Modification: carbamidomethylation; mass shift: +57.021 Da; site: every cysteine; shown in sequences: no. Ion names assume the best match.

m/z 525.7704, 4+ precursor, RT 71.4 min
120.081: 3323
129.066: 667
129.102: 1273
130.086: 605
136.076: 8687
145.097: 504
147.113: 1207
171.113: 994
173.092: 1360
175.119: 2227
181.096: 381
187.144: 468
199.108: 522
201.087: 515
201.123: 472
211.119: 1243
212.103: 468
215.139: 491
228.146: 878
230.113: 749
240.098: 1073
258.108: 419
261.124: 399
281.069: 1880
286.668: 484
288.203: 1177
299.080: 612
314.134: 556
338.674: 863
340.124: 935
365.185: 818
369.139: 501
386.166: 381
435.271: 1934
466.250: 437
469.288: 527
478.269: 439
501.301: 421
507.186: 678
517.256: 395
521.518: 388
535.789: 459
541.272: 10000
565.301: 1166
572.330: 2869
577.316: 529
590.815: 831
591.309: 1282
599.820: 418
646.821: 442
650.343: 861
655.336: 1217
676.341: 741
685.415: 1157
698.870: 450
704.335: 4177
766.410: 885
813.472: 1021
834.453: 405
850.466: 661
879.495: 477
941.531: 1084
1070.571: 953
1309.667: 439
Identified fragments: 175.119 = y1 +R | 288.203 = y2 +I | 435.271 = y3 +F | 572.330 = y4 +H | 286.668 = y4++ | 685.415 = y5 +L | 813.472 = y6 +Q | 941.531 = y7 +Q | 1070.571 = y8 +E | 535.789 = y8++ | 599.820 = y9++ +Q | 650.343 = y10++ +T | 698.870 = y11++ +P | 466.250 = y11+++ | 228.146 = b2 +AR | 541.272 = b5 +PTD | 704.335 = b6 +Y | 590.815 = y9-H2O++ | 591.309 = y9-NH3++ | 211.119 = b2-NH3 | 676.341 = a6 | 521.518 = prec-NH3++++ | 171.113 = PT-CO internal | 181.096 = PT-H2O internal | 199.108 = PT internal | 212.103 = TQ-H2O internal | 230.113 = TQ internal | 240.098 = QE-H2O internal | 258.108 = QE internal | 261.124 = YP internal | 314.134 = PTD internal | 386.166 = QEQ internal | 120.081 = imm(F) | 136.076 = imm(Y)
Best hit: ARPTDYPTQEQQLHFIR
Estimated confidence: 99%
Molecular formula: C93H142N28O28
Calculated mass: 2099.0548 Da
Precursor error: -1.1 ppm
Intensity explained: 71%
Source protein: Choline/ethanolamine kinase (CHKB, Q9Y259)
Species: Homo sapiens
Residues whose order the peaks leave open: A1-R2, P3-D5

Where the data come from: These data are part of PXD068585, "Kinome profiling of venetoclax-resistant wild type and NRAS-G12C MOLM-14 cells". The sample comes from Homo sapiens. The sample: strain: MOLM-14; material: cells; genotype: NRAS G12C; extract: multiplexed kinase inhibitor bead enrichment. The peptides come from proteins digested with trypsin. Fragmentation: HCD; instrument: Q Exactive HF.